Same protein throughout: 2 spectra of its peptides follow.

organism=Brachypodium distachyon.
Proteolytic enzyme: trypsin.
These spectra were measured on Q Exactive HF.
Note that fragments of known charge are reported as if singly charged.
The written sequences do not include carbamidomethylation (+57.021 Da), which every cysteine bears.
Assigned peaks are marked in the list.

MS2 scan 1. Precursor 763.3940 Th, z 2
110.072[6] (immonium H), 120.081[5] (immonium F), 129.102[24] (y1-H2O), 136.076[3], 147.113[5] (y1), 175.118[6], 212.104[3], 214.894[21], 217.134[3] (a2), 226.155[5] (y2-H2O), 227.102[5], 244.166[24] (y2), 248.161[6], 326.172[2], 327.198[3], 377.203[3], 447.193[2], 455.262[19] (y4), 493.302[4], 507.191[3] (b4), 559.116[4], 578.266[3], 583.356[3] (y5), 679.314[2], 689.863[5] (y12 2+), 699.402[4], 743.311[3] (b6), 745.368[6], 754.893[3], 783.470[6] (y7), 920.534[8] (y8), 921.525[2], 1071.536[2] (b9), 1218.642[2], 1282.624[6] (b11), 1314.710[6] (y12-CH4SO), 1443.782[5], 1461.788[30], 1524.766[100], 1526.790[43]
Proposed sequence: FPDM[+15.9949]VHSLKPNPK
Confidence in the match: near certain, 99%

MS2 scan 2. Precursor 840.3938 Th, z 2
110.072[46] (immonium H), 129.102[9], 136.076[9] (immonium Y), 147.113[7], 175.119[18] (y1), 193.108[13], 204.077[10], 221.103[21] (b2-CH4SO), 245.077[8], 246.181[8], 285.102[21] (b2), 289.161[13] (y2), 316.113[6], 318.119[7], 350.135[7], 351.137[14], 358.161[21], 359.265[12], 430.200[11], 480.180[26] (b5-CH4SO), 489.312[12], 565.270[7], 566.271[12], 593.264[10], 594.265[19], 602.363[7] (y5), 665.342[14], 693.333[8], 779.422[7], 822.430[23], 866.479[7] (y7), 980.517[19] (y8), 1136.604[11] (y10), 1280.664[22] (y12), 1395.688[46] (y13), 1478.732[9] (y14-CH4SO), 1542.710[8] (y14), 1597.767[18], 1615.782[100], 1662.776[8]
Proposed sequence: HM[+15.9949]DGSGVNTYTLVNR
Confidence in the match: near certain, 99%

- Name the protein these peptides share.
  Catalase (LOC100826491, I1HA44).

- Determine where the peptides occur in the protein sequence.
  FPDMVHSLKPNPK (151-163), HMDGSGVNTYTLVNR (201-215).

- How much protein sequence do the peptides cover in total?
  They account for 28 of the protein's 492 residues (6%).